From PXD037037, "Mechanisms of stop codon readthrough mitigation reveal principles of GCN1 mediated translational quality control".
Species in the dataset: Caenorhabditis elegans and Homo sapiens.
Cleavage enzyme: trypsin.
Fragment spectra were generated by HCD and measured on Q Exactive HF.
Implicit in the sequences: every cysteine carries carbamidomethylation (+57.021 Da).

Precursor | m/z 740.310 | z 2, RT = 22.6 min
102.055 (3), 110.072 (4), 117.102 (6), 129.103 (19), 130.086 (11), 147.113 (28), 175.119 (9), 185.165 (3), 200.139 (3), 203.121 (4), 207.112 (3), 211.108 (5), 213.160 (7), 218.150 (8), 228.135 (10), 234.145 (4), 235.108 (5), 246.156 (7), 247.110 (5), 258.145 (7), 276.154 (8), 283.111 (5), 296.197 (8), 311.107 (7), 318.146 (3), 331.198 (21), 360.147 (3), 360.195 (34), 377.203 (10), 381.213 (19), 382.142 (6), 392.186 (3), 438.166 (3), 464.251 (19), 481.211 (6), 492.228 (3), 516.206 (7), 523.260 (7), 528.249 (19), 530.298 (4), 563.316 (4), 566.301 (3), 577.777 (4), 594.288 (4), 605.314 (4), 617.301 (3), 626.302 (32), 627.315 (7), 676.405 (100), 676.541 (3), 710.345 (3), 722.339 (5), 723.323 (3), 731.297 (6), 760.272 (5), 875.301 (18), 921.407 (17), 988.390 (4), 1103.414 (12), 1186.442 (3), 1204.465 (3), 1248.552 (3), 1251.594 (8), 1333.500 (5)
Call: RDEDEDDLDTEK
Match confidence: confident, 99%
Mods: none
Calculated monoisotopic mass: 1478.6009 Da
Taxon: Caenorhabditis elegans
Observed mass: 1478.605 Da
Annotation: imm(E) = 102.055; y1-H2O = 129.103; y1-NH3 = 130.086; y1 = 147.113; y2-H2O = 258.145; y2 = 276.154; y3 = 377.203; y4 = 492.228; b4 = 516.206; y5 = 605.314; p-H2O++ = 731.297; b6 = 760.272; b7 = 875.301; b8 = 988.390; b9 = 1103.414; b10-H2O = 1186.442; b10 = 1204.465; b11 = 1333.500